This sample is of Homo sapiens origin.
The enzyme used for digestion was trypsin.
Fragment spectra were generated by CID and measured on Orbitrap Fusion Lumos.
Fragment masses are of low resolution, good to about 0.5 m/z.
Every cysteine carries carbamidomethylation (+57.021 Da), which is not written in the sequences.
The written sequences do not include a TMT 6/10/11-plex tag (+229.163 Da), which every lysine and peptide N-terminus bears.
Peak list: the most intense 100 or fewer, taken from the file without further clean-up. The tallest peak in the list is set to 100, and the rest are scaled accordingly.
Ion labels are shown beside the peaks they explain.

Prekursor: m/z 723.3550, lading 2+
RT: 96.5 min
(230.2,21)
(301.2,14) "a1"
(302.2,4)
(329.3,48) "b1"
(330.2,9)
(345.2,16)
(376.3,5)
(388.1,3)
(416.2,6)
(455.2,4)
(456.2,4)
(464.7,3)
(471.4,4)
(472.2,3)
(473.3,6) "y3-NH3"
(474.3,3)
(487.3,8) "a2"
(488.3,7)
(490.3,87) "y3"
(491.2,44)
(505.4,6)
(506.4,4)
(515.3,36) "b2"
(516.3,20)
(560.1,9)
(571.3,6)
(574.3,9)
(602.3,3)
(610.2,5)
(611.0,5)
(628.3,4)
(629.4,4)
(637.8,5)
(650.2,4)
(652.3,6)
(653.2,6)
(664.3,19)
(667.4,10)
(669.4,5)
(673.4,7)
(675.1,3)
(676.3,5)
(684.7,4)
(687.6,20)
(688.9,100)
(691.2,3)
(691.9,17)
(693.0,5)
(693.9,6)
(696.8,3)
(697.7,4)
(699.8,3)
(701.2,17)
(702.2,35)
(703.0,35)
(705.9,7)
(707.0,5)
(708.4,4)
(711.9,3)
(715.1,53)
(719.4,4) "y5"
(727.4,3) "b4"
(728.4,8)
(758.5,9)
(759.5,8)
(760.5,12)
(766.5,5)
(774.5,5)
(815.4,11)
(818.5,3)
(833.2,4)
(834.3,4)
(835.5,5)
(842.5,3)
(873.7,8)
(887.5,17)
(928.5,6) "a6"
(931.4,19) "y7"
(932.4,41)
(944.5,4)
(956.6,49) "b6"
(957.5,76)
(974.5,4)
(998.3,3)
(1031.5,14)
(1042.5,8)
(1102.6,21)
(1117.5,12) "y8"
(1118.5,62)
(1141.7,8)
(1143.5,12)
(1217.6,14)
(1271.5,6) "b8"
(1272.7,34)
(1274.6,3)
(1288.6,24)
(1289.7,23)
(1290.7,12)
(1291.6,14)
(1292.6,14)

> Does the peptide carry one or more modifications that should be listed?
Negative.

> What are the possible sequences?
VWPDNDWER - 0.95

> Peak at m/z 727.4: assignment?
The identity of the m/z 727.4 peak is b4: the first 4 residues (VWPD), charge 1+.